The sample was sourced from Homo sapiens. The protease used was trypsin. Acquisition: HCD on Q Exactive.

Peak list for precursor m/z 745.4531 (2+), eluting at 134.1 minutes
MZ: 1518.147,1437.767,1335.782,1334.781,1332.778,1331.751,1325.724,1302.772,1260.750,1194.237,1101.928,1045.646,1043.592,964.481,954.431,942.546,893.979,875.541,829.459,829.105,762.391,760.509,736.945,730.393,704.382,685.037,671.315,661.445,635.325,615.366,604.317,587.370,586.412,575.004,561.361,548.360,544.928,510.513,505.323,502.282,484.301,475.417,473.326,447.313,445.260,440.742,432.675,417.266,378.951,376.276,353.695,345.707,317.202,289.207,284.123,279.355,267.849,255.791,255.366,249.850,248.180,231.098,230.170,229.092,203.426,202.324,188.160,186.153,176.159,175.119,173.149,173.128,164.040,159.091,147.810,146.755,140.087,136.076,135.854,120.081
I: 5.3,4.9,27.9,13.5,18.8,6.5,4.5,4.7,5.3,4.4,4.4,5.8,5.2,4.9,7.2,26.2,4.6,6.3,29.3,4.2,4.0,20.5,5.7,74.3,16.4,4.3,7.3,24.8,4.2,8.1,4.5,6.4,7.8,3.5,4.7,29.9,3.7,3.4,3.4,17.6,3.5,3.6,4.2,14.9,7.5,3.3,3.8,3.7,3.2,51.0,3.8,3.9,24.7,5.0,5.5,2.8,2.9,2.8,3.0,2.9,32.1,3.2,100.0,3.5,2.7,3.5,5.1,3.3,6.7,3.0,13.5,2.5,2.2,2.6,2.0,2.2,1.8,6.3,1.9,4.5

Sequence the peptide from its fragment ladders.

With a charge of 2+, the precursor at m/z 745.4531 amounts to 1488.892 Da as a neutral molecule.

y series | from C-terminus | start H2O + H+ (19.018):
y1 376.276: +357.258 = K(+229.16)
y2 447.313: +71.037 = A
y3 548.360: +101.047 = T
y4 661.445: +113.085 = L/I
y5 760.509: +99.064 = V
y6 875.541: +115.032 = D
y8 1045.646: +170.105 = maybe A + V, or G + L/I; order not shown
Last y ion to whole peptide (MH+): 444.25 = maybe N + T, or Q + S, after taking off the terminal +229.16; order not shown

We read the b series from the N-terminus, starting from a proton (1.007):
b1 317.202: +316.195 = S with the terminal +229.16
b2 445.260: +128.058 = Q
b3 502.282: +57.022 = G
b4 615.366: +113.084 = L/I
b5 730.393: +115.027 = D
b6 829.459: +99.066 = V
b7 942.546: +113.087 = L/I
b8 1043.592: +101.046 = T
Interval from the last b ion to the full peptide (MH+ less H2O): 428.30 = maybe A + K(+229.16); order not shown

The matched peptide is [TMT6plex]-SQGLDVLTAK[TMT6plex], calculated mass 1488.892 Da. Caveat: nothing in these steps tells L from I.

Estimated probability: 99%
Annotated peaks: 376.276 = y1, 447.313 = y2, 548.360 = y3, 661.445 = y4, 760.509 = y5, 875.541 = y6, 1045.646 = y8, 317.202 = b1, 445.260 = b2, 502.282 = b3, 615.366 = b4, 730.393 = b5, 829.459 = b6, 942.546 = b7, 1043.592 = b8, 289.207 = a1, 417.266 = a2, 587.370 = a4, 736.945 = p-NH3^2+, 230.170 = intact tag